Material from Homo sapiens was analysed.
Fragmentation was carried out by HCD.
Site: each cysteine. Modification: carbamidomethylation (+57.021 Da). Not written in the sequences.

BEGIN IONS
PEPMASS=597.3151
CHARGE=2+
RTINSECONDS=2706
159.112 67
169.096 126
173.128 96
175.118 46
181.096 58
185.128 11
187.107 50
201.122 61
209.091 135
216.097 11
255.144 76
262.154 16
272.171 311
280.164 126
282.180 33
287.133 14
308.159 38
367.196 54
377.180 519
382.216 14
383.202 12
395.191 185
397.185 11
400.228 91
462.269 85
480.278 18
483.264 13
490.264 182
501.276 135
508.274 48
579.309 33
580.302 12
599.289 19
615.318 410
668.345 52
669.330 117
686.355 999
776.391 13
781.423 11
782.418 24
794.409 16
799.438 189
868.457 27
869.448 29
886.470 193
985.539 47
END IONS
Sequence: (-17.03)-QPVSLANTQPR (99%)
Modifications: cyclisation to pyroglutamate on the N-terminus
Molecular formula: C51H84N16O17
Calculated mass: 1192.6200 Da
Share of listed intensity explained: 96%
Taxon: Homo sapiens
Peak labels: {"159.112": "int VS-CO", "169.096": "int VS-H2O", "173.128": "int SL-CO", "175.118": "y1+", "181.096": "a2+", "185.128": "int LA", "187.107": "int VS", "201.122": "int SL", "209.091": "b2+", "216.097": "int NT", "255.144": "y2-NH3+", "272.171": "y2+", "280.164": "a3+", "287.133": "int ANT", "308.159": "b3+", "367.196": "a4+", "377.180": "b4-H2O+", "382.216": "y3-H2O+", "383.202": "y3-NH3+", "395.191": "b4+", "400.228": "y3+", "480.278": "a5+", "483.264": "y4-H2O+", "490.264": "b5-H2O+", "501.276": "y4+", "508.274": "b5+", "579.309": "b6+", "615.318": "y5+", "668.345": "y6-H2O+", "669.330": "y6-NH3+", "686.355": "y6+", "776.391": "b8-H2O+", "781.423": "y7-H2O+", "782.418": "y7-NH3+", "799.438": "y7+", "868.457": "y8-H2O+", "869.448": "y8-NH3+", "886.470": "y8+", "985.539": "y9+"}